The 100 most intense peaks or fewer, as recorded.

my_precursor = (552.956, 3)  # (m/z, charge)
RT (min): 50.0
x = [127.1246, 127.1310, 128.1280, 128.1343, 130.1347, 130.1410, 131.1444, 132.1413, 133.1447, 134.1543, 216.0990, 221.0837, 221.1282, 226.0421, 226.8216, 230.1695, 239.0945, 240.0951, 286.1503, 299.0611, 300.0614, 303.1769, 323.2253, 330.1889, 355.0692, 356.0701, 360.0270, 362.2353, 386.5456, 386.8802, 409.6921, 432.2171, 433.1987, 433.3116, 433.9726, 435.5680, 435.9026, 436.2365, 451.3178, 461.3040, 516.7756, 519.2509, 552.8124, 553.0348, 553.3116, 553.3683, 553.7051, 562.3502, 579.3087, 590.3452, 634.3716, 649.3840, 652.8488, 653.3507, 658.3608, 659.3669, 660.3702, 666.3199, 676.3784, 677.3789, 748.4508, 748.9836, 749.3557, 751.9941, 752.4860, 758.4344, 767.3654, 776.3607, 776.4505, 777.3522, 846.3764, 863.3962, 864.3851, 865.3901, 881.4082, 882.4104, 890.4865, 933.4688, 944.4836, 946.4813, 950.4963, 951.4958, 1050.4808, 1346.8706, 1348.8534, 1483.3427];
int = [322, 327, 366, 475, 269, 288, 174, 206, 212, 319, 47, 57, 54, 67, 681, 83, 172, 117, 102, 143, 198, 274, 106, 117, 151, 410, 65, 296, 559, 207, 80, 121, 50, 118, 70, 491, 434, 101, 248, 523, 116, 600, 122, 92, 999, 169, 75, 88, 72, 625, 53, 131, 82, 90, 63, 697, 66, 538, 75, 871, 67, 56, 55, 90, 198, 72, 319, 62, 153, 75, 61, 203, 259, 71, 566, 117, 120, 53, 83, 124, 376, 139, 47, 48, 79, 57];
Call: [+304.2071]-GVESVNTFSEQR
Est. probability: 0.99
Modified residues: a TMTpro tag on the N-terminus
Monoisotopic mass: 1655.8440 Da
Share of listed intensity explained: 55%
Cleavages seen: 10 of 11
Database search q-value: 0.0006
Interpreted peaks: tag reporter (127.12); tag reporter (127.13); tag reporter (128.13); tag reporter (128.13); tag reporter (130.13); tag reporter (130.14); tag reporter (131.14); tag reporter (132.14); tag reporter (133.14); tag reporter (134.15); int. NT (216.10); y2-NH3 (286.15); y2 (303.18); b1 (362.24); y3 (432.22); a2 (433.31); b2 (461.30); y4 (519.25); a3 (562.35); b3 (590.35); a4 (649.38); b4-H2O (659.37); b4-H2O+i (660.37); y5 (666.32); b4 (677.38); a5 (748.45); y6-H2O (749.36); b5-H2O (758.43); y6 (767.37); b5 (776.45); y7-H2O (863.40); y7-NH3 (864.39); y7-NH3+i (865.39); y7 (881.41); y7+i (882.41); b6 (890.49); y9-NH3 (1050.48)

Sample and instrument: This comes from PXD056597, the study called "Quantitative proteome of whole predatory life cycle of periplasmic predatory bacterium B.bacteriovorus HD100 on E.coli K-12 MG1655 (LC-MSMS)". The sample is from Bdellovibrio bacteriovorus HD100. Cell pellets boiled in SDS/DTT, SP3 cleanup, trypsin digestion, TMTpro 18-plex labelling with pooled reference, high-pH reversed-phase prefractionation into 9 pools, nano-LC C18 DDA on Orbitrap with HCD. Sample conditions: strain: HD100 and K-12 MG1655; material: cell pellet; genotype: wild type; medium: Ca/HEPES buffer. Digestion enzyme: trypsin. Spectra from Orbitrap Fusion Lumos.